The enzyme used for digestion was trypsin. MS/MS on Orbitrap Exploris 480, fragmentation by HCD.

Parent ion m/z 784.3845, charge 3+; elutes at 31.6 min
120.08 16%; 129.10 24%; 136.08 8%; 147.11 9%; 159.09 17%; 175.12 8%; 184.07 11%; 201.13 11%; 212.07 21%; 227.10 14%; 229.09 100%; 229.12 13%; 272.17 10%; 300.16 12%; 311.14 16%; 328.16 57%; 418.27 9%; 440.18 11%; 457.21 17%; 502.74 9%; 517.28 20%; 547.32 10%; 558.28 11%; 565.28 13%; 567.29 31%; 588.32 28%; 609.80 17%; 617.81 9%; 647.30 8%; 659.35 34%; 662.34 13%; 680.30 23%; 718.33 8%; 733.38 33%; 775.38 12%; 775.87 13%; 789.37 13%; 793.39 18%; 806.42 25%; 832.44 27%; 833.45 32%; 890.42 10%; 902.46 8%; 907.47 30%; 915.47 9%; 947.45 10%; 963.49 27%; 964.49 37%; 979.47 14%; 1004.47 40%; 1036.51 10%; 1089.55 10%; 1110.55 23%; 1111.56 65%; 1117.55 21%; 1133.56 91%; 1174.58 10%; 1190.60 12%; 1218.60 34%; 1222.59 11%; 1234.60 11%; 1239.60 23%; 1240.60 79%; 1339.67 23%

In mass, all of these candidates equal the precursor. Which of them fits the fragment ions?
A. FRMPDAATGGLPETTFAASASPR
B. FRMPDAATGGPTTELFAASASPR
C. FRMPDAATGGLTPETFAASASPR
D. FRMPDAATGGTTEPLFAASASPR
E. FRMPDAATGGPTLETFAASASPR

It's C: FRMPDAATGGLTPETFAASASPR. Totals of matched b and y ions: 17 for A, 13 for B, 20 for C, 13 for D and 15 for E.

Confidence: 90%
Peak identities:
175.12	y1
272.17	y2
517.28	y5
588.32	y6
659.35	y7
806.42	y8
907.47	y9
1036.51	y10
1133.56	y11
567.29	y11++
1234.60	y12
617.81	y12++
647.30	b5
789.37	b7
890.42	b8
1004.47	b10
502.74	b10++
1117.55	b11
1218.60	b12
609.80	b12++
558.28	y11-H2O++
1089.55	a11
1190.60	a12
120.08	Imm-F
Probable co-eluting peptide: NNVEFMVADEASLK (2+, m/z 783.88): y1 147.11, b2 229.09, b3 328.16, y4 418.27, b4 457.21, y6 662.34, y7 733.38, y8 832.44, y9 963.49, y10 1110.55, y11 1239.60